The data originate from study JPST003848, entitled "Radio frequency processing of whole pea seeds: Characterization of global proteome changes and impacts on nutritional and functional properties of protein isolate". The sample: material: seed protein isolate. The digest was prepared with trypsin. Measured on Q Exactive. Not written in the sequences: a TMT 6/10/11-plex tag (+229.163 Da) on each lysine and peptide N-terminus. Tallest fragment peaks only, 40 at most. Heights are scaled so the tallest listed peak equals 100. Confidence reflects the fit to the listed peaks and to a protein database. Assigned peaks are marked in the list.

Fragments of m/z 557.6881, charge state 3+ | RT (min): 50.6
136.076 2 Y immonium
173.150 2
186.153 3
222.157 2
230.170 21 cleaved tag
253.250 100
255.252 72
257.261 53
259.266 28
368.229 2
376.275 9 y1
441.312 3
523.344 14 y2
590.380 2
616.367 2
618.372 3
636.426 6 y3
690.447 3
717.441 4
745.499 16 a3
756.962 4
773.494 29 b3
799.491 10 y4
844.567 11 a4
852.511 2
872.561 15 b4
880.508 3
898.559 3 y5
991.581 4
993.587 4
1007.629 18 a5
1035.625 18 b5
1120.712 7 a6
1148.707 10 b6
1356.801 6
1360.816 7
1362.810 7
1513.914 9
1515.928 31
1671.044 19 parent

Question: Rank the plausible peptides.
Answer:
1) GKEVYLFK (0.99)

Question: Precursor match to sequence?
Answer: The error is +2.9 ppm, given a calculated m/z of 557.6865.

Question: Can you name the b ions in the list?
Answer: b3, b4, b5 and b6.